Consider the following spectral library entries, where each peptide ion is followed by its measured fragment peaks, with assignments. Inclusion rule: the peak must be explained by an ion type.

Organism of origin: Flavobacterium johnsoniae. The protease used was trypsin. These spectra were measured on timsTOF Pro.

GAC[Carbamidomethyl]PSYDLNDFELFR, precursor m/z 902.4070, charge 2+
289.0960	225	b3
322.1840	37	y2
445.1850	26	a5
473.1780	23	b5
564.3210	46	y4
636.2470	127	b6
711.3890	81	y5
751.2770	30	b7
826.4110	28	y6
838.3730	463	y13++
864.3550	41	b8
940.4390	123	y7
1053.5360	88	y8
1168.5530	150	y9
1331.6350	134	y10
1418.6650	26	y11
1515.7250	999	y12
Confidence in the match: 0.99

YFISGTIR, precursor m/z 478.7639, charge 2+
283.1440	182	a2
311.1400	93	b2
359.1930	10	int(ISGT)
372.2250	11	y3-NH3
424.2230	10	b3
428.2630	19	y4-H2O
446.2740	98	y4
515.2940	36	y5-H2O
516.2760	21	y5-NH3
533.3050	639	y5
628.3780	20	y6-H2O
629.3680	35	y6-NH3
646.3880	999	y6
776.4340	15	y7-NH3
793.4570	278	y7
Confidence in the match: 0.99